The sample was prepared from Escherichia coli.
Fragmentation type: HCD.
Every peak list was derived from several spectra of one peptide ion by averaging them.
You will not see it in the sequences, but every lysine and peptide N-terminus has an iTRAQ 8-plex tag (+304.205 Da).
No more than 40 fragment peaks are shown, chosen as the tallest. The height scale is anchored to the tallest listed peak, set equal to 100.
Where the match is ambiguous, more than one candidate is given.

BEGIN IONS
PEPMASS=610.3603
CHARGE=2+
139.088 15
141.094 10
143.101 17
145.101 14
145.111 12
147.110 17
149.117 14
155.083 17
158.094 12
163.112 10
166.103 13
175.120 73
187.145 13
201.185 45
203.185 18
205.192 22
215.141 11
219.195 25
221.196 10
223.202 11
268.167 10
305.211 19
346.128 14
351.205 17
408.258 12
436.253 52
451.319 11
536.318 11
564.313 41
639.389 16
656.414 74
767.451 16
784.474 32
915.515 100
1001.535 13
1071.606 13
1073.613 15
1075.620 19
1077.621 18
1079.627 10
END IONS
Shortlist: {"MQPGITLR": "fairly confident, 90%"}
Mods: only the fixed ones
Formula: C46[13C]7H94N15[15N]O14S
Intensity explained: 46%
Bonds covered: 3 of 7
Taxon: Escherichia coli
Order not shown by the fragments: P3-L7
Peak labels:
155.083	int. PG
158.094	y1-NH3
175.120	y1
187.145	int. IT-CO
215.141	int. IT
268.167	int. PGI
305.211	tag ion
408.258	a1
436.253	b1
536.318	a2
564.313	b2
639.389	y6-NH3
656.414	y6
767.451	y7-NH3
784.474	y7